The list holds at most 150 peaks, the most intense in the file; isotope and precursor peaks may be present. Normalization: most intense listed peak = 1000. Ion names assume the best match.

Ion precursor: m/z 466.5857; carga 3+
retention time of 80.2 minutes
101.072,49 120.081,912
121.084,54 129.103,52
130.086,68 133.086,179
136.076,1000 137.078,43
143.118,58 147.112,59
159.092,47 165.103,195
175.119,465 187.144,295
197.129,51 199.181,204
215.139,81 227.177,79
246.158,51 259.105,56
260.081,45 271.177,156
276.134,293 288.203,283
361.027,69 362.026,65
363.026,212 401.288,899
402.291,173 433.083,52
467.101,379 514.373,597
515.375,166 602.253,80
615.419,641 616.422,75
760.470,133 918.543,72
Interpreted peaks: 175.119: y1 +R; 288.203: y2 +I; 401.288: y3 +I; 514.373: y4 +L; 615.419: y5 +T; 276.134: b2 +FQ; 271.177: y2-NH3; 760.470: y6-H2O; 918.543: y8-H2O; 259.105: b2-NH3; 602.253: b6-H2O; 187.144: int. TL-CO; 197.129: int. TL-H2O; 199.181: int. LI-CO; 215.139: int. TL; 227.177: int. LI; 101.072: imm Q; 120.081: imm F; 136.076: imm Y; 121.084: imm F M+1; 137.078: imm Y M+1; 402.291: y3 M+1; 515.375: y4 M+1; 616.422: y5 M+1
Best hit: FQADGTYTLIIR 99%
Formula: C64H100N16O19
Error: +0.1 ppm
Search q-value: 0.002
Measured neutral mass: 1396.735 Da
Order not shown by the fragments: F1-Q2, A3-Y7

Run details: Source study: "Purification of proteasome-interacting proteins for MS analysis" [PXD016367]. The sample analysed here came from Homo sapiens. Conditions of this sample: strain: HCT116; material: cells; genotype: PSMD6-EGFP-3xFLAG knock-in (homozygous); treatment: formaldehyde cross-linking 0.2%; extract: anti-FLAG pull-down, FLAG peptide elution. Enzyme: trypsin. For these measurements the instrument was Q Exactive and fragmentation was done by HCD.